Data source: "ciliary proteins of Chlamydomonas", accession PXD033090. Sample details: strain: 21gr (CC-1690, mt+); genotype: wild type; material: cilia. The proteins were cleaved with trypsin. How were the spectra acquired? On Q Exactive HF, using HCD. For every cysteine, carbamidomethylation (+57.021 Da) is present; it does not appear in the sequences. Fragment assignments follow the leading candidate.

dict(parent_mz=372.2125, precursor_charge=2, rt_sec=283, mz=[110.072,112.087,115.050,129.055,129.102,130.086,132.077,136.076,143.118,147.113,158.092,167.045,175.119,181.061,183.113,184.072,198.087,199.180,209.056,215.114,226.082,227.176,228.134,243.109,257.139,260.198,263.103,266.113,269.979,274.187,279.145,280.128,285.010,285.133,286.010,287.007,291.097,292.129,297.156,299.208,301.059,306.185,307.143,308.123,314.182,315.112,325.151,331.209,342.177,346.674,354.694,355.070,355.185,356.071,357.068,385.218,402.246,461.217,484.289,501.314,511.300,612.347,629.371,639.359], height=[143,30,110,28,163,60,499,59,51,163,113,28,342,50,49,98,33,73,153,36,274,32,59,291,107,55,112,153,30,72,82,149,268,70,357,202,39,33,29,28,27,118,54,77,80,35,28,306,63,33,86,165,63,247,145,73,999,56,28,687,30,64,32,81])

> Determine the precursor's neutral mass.
Evaluating 2 × (m/z − 1.00728) gives 742.410 Da.

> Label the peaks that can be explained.
402.246 (y4), 501.314 (y5), 175.119 (y1), 331.209 (y3), 243.109 (b2), 226.082 (b2-NH3), 158.092 (y1-NH3), 314.182 (a3), 385.218 (y4-NH3), 274.187 (y2), 612.347 (y6-NH3), 342.177 (b3), 228.134 (internal QV), 215.114 (a2), 629.371 (y6), 112.087 (imm. R-NH3), 484.289 (y5-NH3), 325.151 (b3-NH3)

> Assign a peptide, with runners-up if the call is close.
NQVAGVR (prob. 99%)

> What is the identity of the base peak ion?
m/z: 402.246 | Ion: y4 | Description: the last 4 residues (AGVR), charge 1+

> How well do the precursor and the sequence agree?
+2.5 ppm, based on a calculated m/z of 372.2116.